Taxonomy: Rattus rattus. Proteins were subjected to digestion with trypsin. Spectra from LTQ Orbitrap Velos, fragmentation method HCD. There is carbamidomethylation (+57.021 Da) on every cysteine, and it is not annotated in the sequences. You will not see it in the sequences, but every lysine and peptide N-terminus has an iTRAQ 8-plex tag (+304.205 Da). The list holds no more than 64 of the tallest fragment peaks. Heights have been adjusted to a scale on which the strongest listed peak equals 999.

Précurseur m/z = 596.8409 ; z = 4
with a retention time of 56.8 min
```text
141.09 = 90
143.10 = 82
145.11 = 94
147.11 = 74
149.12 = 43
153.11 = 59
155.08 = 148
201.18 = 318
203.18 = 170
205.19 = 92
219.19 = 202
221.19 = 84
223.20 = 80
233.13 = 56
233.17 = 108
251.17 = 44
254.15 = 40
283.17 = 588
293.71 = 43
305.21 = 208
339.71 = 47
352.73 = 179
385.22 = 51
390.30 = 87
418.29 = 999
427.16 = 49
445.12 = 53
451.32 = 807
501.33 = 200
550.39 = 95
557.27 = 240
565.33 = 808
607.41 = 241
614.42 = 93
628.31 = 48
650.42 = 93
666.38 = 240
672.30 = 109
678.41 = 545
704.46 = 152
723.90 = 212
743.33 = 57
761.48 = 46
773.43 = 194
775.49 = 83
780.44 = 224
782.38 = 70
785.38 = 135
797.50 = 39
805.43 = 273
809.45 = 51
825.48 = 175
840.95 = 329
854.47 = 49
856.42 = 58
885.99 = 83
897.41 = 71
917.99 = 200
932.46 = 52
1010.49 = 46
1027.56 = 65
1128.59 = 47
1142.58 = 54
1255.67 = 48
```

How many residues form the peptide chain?
The peptide has 16 residues.

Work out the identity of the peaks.
418.29 is b1, 565.33 is b2, 451.32 is y1, 678.41 is b3, 840.95 is b12^2, 805.43 is b11^2, 607.41 is y3, 666.38 is y10^2, 780.44 is y12^2, 723.90 is y11^2, 305.21 is intact tag, 501.33 is b2-CH4SO, 917.99 is b14^2, 352.73 is y4^2, 825.48 is b4, 704.46 is y4, 155.08 is internal PG, 550.39 is y2, 650.42 is a3, 614.42 is b3-CH4SO, 390.30 is a1, 775.49 is y5, 385.22 is internal DRI, 761.48 is b4-CH4SO, 254.15 is internal PGV, 797.50 is a4

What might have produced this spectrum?
IM(+15.99)LFIDGDRIDAPGVK
ID confidence: 99%